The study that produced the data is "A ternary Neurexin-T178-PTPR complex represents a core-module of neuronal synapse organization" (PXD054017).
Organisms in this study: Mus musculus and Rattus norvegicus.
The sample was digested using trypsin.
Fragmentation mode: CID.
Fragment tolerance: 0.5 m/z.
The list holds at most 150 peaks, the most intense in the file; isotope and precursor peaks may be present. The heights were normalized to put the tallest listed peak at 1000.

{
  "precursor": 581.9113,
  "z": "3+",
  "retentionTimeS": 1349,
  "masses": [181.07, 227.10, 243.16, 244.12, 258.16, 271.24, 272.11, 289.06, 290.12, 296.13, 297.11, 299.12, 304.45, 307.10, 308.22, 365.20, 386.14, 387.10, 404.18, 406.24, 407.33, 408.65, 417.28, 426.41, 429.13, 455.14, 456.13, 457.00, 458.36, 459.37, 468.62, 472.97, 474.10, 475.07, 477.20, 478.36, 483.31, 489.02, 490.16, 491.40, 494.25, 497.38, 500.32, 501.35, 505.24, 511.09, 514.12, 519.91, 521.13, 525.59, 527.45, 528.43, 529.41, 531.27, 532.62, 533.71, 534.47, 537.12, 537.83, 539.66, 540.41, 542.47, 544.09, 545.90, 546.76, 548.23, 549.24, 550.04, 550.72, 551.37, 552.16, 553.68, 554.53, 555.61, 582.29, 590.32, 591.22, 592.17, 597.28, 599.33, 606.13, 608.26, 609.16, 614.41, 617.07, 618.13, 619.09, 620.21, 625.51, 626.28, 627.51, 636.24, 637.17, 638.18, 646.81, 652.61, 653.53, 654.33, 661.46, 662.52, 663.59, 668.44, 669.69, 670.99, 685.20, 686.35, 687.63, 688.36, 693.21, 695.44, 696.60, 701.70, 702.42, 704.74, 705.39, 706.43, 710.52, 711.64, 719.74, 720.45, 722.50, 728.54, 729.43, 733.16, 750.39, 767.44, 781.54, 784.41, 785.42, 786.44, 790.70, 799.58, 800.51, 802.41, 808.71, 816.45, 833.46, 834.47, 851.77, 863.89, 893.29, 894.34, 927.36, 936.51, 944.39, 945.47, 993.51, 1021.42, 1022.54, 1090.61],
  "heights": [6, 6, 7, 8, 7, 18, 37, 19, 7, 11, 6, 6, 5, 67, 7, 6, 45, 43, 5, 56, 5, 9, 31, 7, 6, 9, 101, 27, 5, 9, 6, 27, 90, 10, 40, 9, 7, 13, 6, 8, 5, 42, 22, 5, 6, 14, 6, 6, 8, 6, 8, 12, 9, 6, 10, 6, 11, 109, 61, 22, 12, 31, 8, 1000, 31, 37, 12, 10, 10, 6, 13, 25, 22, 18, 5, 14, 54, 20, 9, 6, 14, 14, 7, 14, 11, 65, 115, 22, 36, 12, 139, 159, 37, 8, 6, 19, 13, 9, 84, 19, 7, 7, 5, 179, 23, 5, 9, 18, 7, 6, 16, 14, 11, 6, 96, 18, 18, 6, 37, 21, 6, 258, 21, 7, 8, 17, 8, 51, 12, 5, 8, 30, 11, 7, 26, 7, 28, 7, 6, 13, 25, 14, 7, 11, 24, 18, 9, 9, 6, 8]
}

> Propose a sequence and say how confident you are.
- QC(+57.02)DSYPC(+57.02)KNNAVC(+57.02)K (99%)

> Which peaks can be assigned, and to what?
m/z 307.10: y2 +C(+57.02)K
m/z 406.24: y3 +V
m/z 477.20: y4 +A
m/z 591.22: y5 +N
m/z 705.39: y6 +N
m/z 833.46: y7 +K
m/z 417.28: y7^2
m/z 497.38: y8^2 +C(+57.02)
m/z 545.90: y9^2 +P
m/z 627.51: y10^2 +Y
m/z 670.99: y11^2 +S
m/z 728.54: y12^2 +D
m/z 456.13: b7^2
m/z 272.11: b2-NH3
m/z 386.14: b3-H2O
m/z 474.10: b4-NH3
m/z 636.24: b5-H2O
m/z 893.29: b7-H2O
m/z 537.12: y9-NH3^2 or y9-H2O^2
m/z 407.33: y3+i
m/z 475.07: b4-NH3+i
m/z 478.36: y4+i
m/z 592.17: y5+i
m/z 706.43: y6+i
m/z 834.47: y7+i
m/z 894.34: b7-H2O+i

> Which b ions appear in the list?
b7.